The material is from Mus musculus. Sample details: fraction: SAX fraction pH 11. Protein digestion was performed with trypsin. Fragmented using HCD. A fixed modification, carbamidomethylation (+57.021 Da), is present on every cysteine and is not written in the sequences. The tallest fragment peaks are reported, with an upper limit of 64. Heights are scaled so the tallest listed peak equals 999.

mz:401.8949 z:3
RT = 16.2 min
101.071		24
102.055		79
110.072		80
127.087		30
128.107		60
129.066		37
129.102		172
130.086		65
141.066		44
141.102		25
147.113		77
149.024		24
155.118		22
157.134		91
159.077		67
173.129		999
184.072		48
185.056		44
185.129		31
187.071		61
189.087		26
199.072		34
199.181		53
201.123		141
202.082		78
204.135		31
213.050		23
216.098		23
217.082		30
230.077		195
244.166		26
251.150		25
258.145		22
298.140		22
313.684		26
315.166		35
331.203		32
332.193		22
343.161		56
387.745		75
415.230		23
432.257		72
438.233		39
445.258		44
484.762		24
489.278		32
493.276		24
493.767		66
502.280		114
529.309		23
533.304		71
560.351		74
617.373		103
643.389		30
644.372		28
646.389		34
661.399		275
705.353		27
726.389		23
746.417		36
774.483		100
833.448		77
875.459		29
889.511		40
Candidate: SLNDITKREK 0.99
Formula: C50H90N16O18 | Theoretical neutral mass: 1202.6619 Da | Source protein: ATP synthase peripheral stalk subunit OSCP, mitochondrial (Atp5po, Q9DB20) | Residues: 91-100 | Organism: Mus musculus | Precursor neutral mass: 1202.663 Da | Residues whose order the peaks leave open: S1-L2, R8-E9
Annotated peaks: 147.113 [y1] | 432.257 [y3] | 560.351 [y4] | 661.399 [y5] | 331.203 [y5²⁺] | 774.483 [y6] | 387.745 [y6²⁺] | 889.511 [y7] | 445.258 [y7²⁺] | 502.280 [y8²⁺] | 201.123 [b2] | 315.166 [b3] | 129.102 [y1-H2O] | 130.086 [y1-NH3] | 258.145 [y2-H2O] | 415.230 [y3-NH3] | 643.389 [y5-H2O] | 644.372 [y5-NH3] | 493.276 [y8-H2O²⁺] | 493.767 [y8-NH3²⁺] | 298.140 [b3-NH3] | 173.129 [a2] | 202.082 [int ND-CO] | 230.077 [int ND] | 343.161 [int LND] | 102.055 [Imm-E]